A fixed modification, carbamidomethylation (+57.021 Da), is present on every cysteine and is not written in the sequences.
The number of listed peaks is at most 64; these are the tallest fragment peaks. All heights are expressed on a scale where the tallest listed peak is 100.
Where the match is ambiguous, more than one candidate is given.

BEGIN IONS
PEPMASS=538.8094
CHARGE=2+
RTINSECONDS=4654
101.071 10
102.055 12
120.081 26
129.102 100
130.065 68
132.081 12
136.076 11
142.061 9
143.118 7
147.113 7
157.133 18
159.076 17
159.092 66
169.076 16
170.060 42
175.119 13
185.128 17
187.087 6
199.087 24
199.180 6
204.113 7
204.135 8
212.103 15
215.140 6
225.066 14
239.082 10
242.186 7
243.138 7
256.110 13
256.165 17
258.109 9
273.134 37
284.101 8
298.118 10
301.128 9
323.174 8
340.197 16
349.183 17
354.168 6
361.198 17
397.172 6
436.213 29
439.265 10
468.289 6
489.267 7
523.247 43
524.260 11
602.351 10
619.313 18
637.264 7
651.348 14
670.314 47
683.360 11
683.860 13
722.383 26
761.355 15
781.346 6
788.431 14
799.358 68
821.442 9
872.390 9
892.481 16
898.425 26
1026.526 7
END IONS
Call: ALAVAGSVFGGK, very likely, 90%
Share of listed intensity explained: 22%
Cleavages seen: 6 of 11
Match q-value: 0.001
Observed mass: 1075.604 Da
Residues the ladder does not order: A1-L2, G6-G10
Marked peaks: 147.113: y1 | 204.135: y2 | 651.348: y7 | 722.383: y8 | 821.442: y9 | 892.481: y10 | 185.128: b2 | 256.165: b3 | 129.102: y1-H2O | 157.133: a2 | 120.081: Imm-F
Likely also present: NWQELIKPNKVEFSSSSR, 4+, precursor 538.03. Ions: 175.119: y1 | 301.128: b2 | 349.183: y3 | 436.213: y4 | 523.247: y5 | 670.314: y6 | 799.358: y7 | 898.425: y8 | 1026.526: y9

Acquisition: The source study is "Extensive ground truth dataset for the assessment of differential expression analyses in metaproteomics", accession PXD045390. Protease: trypsin. Instrument and fragmentation method: Orbitrap Exploris 480, HCD.